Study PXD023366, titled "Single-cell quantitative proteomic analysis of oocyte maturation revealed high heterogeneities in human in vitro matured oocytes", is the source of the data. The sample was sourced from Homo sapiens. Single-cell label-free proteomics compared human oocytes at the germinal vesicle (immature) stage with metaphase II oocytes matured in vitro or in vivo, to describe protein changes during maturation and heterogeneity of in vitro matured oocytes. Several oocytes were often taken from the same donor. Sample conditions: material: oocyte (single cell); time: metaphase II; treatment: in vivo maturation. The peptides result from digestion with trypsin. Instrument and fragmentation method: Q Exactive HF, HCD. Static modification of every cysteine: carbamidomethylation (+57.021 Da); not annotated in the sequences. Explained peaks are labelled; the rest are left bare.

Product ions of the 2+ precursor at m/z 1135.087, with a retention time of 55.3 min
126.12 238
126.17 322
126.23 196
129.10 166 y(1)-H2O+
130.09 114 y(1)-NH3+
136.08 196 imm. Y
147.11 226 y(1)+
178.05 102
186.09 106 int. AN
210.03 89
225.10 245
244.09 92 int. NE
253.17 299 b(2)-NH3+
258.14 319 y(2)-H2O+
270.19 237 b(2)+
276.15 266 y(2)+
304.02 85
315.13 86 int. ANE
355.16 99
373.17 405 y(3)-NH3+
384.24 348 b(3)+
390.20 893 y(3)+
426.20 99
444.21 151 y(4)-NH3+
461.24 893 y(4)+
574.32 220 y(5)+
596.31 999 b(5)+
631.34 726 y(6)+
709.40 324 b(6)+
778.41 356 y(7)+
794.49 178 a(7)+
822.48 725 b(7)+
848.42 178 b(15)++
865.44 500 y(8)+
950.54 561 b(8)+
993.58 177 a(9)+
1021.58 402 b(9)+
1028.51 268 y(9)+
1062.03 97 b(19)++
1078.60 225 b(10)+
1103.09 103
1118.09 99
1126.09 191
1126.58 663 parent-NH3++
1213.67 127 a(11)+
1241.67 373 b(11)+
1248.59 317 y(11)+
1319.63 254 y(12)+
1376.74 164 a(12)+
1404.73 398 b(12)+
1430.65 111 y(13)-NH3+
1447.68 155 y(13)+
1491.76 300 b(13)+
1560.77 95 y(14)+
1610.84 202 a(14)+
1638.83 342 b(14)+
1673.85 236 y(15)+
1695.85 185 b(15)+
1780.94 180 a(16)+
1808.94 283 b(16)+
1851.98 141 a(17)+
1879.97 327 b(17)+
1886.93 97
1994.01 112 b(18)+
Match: LRNPDLIQAGYYSFGLANEK (99%)
Mods: none | Elemental formula: C103H157N27O31 | Explained intensity: 89% | Bond coverage: 17 of 19 | Taxon: Homo sapiens | Neutral mass: 2268.159 Da | Residues whose order the peaks leave open: L1-R2, P4-D5